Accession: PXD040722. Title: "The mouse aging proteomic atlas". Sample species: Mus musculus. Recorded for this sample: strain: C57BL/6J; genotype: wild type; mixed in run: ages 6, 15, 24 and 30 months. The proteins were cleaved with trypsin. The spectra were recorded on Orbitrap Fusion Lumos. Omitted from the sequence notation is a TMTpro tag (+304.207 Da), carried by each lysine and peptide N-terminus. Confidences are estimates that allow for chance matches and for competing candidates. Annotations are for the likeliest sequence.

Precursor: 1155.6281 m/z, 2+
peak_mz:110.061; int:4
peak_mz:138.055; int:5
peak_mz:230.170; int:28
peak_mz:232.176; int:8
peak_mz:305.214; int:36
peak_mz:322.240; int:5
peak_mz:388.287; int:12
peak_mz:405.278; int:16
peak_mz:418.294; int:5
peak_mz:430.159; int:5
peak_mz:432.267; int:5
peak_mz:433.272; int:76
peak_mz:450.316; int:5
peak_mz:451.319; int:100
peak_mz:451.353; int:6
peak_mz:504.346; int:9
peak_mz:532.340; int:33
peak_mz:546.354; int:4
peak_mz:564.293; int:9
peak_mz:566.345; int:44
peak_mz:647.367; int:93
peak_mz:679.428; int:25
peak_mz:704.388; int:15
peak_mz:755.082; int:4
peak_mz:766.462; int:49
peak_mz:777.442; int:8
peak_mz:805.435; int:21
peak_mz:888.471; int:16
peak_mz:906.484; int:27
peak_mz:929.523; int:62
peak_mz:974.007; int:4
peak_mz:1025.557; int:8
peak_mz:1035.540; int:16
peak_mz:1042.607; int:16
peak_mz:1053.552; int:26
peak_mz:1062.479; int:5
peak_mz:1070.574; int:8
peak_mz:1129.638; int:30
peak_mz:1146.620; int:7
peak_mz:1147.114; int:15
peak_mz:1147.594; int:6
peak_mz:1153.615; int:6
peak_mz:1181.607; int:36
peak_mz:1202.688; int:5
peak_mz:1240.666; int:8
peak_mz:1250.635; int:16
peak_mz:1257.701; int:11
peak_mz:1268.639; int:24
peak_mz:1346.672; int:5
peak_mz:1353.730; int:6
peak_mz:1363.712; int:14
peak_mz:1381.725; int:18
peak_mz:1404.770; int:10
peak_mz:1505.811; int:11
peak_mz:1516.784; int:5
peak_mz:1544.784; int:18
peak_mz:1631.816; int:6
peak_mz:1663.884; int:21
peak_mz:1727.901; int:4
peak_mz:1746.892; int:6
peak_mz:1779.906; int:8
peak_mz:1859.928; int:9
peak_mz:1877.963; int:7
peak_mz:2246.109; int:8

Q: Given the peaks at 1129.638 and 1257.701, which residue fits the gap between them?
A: The gap comes to 128.063. The residue that fits is glutamine (Q), residue mass 128.059.

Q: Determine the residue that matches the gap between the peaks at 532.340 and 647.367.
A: The separation is 115.027, consistent with aspartate (D) at residue mass 115.027.

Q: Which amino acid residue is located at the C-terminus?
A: It is lysine (K).

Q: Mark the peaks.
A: y1+ +K 451.319; y2+ +D 566.345; y3+ +L 679.428; y4+ +S 766.462; y5+ +Y 929.523; y6+ +I 1042.607; y7+ +S 1129.638; y8+ +Q 1257.701; y9+ +F 1404.770; y10+ +T 1505.811; y12+ +GT 1663.884; y14+ +VD 1877.963; b1+ +Q 433.272; b2+ +V 532.340; b3+ +D 647.367; b4+ +G 704.388; b5+ +T 805.435; b6+ +T 906.484; b7+ +F 1053.552; b8+ +Q 1181.607; b9+ +S 1268.639; b10+ +I 1381.725; b11+ +Y 1544.784; b12+ +S 1631.816; b14+ +LD 1859.928; y8-NH3+ 1240.666; b6-H2O+ 888.471; b7-H2O+ 1035.540; b9-H2O+ 1250.635; b10-H2O+ 1363.712; a1+ 405.278; a2+ 504.346; a5+ 777.442; a7+ 1025.557; a8+ 1153.615; a10+ 1353.730; a11+ 1516.784; precursor-H2O++ 1146.620; precursor-NH3++ 1147.114; tag ion 305.214

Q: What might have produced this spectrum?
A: QVDGTTFQSIYSLDK
Est. probability: 99%
Next best: -